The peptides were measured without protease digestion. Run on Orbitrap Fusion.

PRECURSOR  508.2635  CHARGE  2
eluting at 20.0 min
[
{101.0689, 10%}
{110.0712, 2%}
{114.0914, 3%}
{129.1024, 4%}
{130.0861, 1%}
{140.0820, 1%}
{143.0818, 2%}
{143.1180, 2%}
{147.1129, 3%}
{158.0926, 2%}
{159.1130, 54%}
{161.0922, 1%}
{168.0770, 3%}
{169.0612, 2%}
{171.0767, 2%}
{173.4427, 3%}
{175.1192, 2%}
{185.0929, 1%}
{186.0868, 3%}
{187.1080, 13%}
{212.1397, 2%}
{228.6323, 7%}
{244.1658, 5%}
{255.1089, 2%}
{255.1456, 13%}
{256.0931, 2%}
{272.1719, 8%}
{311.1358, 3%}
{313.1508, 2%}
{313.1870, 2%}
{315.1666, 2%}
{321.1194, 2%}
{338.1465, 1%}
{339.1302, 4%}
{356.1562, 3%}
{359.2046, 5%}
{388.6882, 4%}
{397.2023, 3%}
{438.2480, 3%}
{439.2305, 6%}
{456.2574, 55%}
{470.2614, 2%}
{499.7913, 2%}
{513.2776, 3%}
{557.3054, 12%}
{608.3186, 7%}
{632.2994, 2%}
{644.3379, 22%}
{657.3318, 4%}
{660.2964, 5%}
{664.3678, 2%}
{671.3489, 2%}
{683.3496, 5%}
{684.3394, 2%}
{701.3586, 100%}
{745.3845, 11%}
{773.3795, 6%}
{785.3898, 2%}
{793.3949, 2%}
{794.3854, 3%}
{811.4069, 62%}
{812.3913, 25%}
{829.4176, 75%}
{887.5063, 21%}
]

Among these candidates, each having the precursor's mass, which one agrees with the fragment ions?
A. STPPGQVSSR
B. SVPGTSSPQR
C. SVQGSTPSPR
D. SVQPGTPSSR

C, that is, SVQGSTPSPR. Matched fragment ions of the b and y series: 1 for A, 3 for B, 10 for C and 5 for D.

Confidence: very strong
What each peak is:
- 175.1192: y1
- 272.1719: y2
- 359.2046: y3
- 456.2574: y4
- 557.3054: y5
- 644.3379: y6
- 701.3586: y7
- 829.4176: y8
- 187.1080: b2
- 315.1666: b3
- 158.0926: y1-NH3
- 255.1456: y2-NH3
- 438.2480: y4-H2O
- 439.2305: y4-NH3
- 683.3496: y7-H2O
- 811.4069: y8-H2O
- 812.3913: y8-NH3
- 159.1130: a2
- 185.0929: internal PS
- 186.0868: internal QG